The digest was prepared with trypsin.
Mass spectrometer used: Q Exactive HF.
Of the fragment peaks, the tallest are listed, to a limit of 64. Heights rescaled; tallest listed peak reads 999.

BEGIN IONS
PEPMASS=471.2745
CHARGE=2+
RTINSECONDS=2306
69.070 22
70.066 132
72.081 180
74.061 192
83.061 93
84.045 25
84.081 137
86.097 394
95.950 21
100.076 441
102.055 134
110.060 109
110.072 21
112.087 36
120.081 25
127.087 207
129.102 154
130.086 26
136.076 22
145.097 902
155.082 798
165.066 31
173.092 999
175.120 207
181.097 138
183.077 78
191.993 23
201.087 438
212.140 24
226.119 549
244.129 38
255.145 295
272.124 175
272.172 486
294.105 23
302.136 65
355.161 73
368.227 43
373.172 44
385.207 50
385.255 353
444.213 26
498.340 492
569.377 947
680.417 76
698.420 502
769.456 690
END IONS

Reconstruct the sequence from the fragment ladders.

Precursor m/z 471.2745, charge 2+, neutral mass 940.534 Da.

y series read C-terminus first; origin at water plus a proton (19.018):
y1 175.120: +156.102 = R
y2 272.172: +97.052 = P
y3 385.255: +113.083 = L/I
y4 498.340: +113.085 = L/I
y5 569.377: +71.037 = A
y6 698.420: +129.043 = E
y7 769.456: +71.036 = A
End of the y ladder to MH+: 172.09 = a mass that would fit A + T

b series, read from the N-terminus, starting from a proton (1.007):
b2 173.092: +172.085 = a mass that would fit A + T
b3 244.129: +71.037 = A
b4 373.172: +129.043 = E
b5 444.213: +71.041 = A

Partial sequence: <gap 172.085>AEALLPR. L = Leu or Ile.

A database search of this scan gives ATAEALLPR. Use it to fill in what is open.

Gap 172.085 -> AT (172.085)
Calculated mass 940.534 Da; observed 940.534 Da.

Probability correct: 99%
Assignments: 175.120 y_1 +R, 272.172 y_2 +P, 385.255 y_3 +L, 498.340 y_4 +L, 569.377 y_5 +A, 698.420 y_6 +E, 769.456 y_7 +A, 173.092 b_2 +AT, 244.129 b_3 +A, 373.172 b_4 +E, 444.213 b_5 +A, 255.145 y_2-NH3, 368.227 y_3-NH3, 155.082 b_2-H2O, 226.119 b_3-H2O, 355.161 b_4-H2O, 145.097 a_2, 183.077 int(AE-H2O), 201.087 int(AE), 272.124 int(AEA), 302.136 int(TAE), 385.207 int(AEAL), 70.066 imm P, 74.061 imm T, 84.045 imm E-H2O, 86.097 imm L/I, 102.055 imm E, 112.087 imm R-NH3